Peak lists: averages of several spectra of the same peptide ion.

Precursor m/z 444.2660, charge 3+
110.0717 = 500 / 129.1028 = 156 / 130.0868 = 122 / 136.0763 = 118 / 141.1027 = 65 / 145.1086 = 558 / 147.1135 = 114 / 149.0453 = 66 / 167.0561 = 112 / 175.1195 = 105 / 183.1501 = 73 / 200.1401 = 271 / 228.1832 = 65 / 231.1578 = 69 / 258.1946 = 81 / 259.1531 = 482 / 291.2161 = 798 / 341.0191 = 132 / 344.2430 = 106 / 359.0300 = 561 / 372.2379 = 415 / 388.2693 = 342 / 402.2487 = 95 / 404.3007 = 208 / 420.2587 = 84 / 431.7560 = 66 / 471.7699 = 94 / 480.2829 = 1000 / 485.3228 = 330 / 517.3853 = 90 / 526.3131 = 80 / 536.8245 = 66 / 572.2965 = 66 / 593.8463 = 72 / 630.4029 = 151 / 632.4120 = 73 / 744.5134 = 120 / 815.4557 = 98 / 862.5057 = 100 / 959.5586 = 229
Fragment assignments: 480.2829 -> y7++ | 291.2161 -> y1 | 145.1086 -> whole tag | 259.1531 -> b1 | 372.2379 -> b2 | 388.2693 -> y2 | 959.5586 -> y7 | 344.2430 -> a2 | 862.5057 -> y6 | 471.7699 -> y7-NH3++ | 526.3131 -> b4 | 231.1578 -> a1 | 431.7560 -> y6++ | 536.8245 -> y8++ | 572.2965 -> int(PGFNR)
Rank 1: [iTRAQ4plex]-NIPGFNRPK[iTRAQ4plex]
P(correct): 0.99
Modified residues: an iTRAQ 4-plex tag on the N-terminus and an iTRAQ 4-plex tag on K9; Molecular formula: C55[13C]6H99N17[15N]2O14; Explained intensity: 54%; Stretches of unproven order: F5-R7

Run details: Sample: Plasmodium falciparum. Ion dissociation was performed by HCD.